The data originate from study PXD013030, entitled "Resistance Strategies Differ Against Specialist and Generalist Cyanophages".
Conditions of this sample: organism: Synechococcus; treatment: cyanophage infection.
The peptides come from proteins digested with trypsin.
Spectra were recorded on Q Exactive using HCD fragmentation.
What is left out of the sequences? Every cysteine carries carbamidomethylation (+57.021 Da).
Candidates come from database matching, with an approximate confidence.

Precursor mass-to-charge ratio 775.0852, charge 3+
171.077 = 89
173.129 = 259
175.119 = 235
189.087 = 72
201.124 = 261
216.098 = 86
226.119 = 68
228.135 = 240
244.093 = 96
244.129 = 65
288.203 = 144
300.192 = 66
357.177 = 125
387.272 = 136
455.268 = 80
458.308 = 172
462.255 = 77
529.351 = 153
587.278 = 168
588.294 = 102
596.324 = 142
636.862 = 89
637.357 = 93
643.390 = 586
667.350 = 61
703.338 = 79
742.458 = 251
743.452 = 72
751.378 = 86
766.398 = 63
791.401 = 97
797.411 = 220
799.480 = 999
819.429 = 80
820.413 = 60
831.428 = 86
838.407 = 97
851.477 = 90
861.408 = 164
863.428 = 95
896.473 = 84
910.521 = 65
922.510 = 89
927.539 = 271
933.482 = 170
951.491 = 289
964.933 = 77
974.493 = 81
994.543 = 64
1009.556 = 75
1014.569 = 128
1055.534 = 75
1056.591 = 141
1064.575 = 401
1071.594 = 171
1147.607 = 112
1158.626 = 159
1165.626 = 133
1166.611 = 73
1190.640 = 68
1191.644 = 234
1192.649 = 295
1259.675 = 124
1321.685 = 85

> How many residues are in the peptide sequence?
It has 23 residues.

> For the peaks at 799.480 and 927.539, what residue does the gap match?
The distance between the peaks is 128.059, which fits the residue mass of glutamine (Q), 128.059.

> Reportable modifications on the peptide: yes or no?
None.

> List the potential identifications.
SLVQEGHSLITSGSQGVNAAVIR
Probability: 99%
Alternatives: n/a

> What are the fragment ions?
ion	m/z
y8	799.480
y6	643.390
b10	1064.575
b9	951.491
y9	927.539
b2	201.124
a2	173.129
y7	742.458
int(VQ)	228.135
y1	175.119
y4	458.308
y11	1071.594
y12	1158.626
y5	529.351
y2	288.203
y3	387.272
b11	1165.626
y10	1014.569
int(VQE)	357.177
y13	1259.675
b11-H2O	1147.607
b8	838.407
b16++	791.401
int(TS-H2O)	171.077
int(SQ)	216.098
b7	751.378
int(TS)	189.087
b3	300.192
y9-NH3	910.521

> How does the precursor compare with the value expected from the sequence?
Calculated m/z 775.0837 implies an error of +2.0 ppm.

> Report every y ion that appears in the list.
y1, y2, y3, y4, y5, y6, y7, y8, y9, y10, y11, y12 and y13.

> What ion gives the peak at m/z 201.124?
The signal at m/z 201.124 is annotated b2: the first 2 residues (SL), charge 1+.